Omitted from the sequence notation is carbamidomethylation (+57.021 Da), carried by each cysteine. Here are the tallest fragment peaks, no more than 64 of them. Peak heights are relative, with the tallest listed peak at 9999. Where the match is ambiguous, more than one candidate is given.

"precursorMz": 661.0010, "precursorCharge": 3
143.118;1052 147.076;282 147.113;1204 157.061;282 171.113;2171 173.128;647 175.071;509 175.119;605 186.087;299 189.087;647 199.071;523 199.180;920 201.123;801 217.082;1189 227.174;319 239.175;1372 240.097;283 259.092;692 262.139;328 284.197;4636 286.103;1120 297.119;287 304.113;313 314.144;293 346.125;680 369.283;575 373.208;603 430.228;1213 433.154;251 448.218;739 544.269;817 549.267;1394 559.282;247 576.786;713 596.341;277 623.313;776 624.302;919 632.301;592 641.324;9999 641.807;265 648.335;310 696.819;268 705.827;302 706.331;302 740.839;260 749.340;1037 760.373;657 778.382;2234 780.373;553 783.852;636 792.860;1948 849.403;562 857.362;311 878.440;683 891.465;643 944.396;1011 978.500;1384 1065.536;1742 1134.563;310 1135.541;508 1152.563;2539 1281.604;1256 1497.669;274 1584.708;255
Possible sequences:
1. LGLLSSEESSSLHPNGPEK	0.99
Molecular formula: C84H137N23O32 | Monoisotopic mass: 1979.9800 Da | Mass error: +0.6 ppm | Bond coverage: 16 of 18 | Measured neutral mass: 1979.981 Da
Peak labels: a_2 = 143.118, SS-CO internal = 147.076, y_1 = 147.113, SS-H2O internal = 157.061, b_2 = 171.113, LS-CO internal = 173.128, SS internal = 175.071, SE-CO internal = 189.087, SE-H2O internal = 199.071, LL-CO internal = 199.180, LS internal = 201.123, SE internal = 217.082, LL internal = 227.174, EE internal = 259.092, b_3 = 284.197, SSE-H2O internal = 286.103, SSE internal = 304.113, SEE internal = 346.125, y_3 = 373.208, y_4 = 430.228, SSEE internal = 433.154, y_5 = 544.269, y_11++ = 576.786, y_6-H2O = 623.313, y_6-NH3 = 624.302, y_12-H2O++ = 632.301, y_6 = 641.324, y_13-H2O++ = 696.819, y_13++ = 705.827, y_13++ iso1 = 706.331, y_14++ = 749.340, y_7-H2O = 760.373, y_7 = 778.382, y_15-H2O++ = 783.852, y_15++ = 792.860, y_16++ = 849.403, y_8 = 891.465, y_9 = 978.500, y_10 = 1065.536, y_11-H2O = 1134.563, y_11-NH3 = 1135.541, y_11 = 1152.563, y_12 = 1281.604, y_14 = 1497.669, y_15 = 1584.708

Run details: Sampled organism(s): Dreissena polymorpha. The sample was digested using trypsin. Data acquired on Q Exactive.